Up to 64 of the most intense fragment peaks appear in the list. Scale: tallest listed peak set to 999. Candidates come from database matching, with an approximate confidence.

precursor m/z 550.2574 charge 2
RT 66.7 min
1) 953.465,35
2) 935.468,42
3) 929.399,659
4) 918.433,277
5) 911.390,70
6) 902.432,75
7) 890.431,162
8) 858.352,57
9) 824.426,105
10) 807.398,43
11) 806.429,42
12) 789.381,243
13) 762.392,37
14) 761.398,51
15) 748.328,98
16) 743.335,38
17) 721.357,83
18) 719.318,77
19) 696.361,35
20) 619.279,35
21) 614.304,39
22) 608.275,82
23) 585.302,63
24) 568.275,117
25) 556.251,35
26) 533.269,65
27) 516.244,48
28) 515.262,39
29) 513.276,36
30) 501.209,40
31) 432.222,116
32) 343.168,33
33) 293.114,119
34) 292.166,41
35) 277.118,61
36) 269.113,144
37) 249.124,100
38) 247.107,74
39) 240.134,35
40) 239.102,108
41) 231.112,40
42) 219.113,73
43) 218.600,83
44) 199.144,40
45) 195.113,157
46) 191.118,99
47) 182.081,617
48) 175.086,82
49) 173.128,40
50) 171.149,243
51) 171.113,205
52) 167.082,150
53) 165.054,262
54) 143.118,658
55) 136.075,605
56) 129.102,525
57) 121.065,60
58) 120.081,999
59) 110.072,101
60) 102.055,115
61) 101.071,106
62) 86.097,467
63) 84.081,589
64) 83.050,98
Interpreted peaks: y1 +Y (182.081) | y5 (743.335) | y6 +D (858.352) | y7 +A (929.399) | b2 +GL (171.113) | b5 +ADR (513.276) | b7 +FE (789.381) | b8 +E (918.433) | y2-H2O (293.114) | y7-H2O (911.390) | a2 (143.118) | a7 (761.398) | a8 (890.431) | int FE-CO (249.124) | int FE (277.118) | Imm-L/I (86.097) | Imm-E (102.055) | Imm-F (120.081) | Imm-Y (136.075)
Sequence: GLADRFEEY
Confidence: almost certain, 99%
Formula: C49H70N12O17 | Calculated mass: 1098.4982 Da | Protein: N(6)-adenosine-methyltransferase non-catalytic subunit METTL14 (METTL14, Q9HCE5) | Residues: 138-146 | Protein's organism: Homo sapiens | Residues the ladder does not order: G1-L2, F6-E7

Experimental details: The specimen is from Homo sapiens. Recorded for this sample: extract: MHC class I immunoprecipitated peptides. No protease step here; the peptides were measured undigested. Data were collected on orbitrap.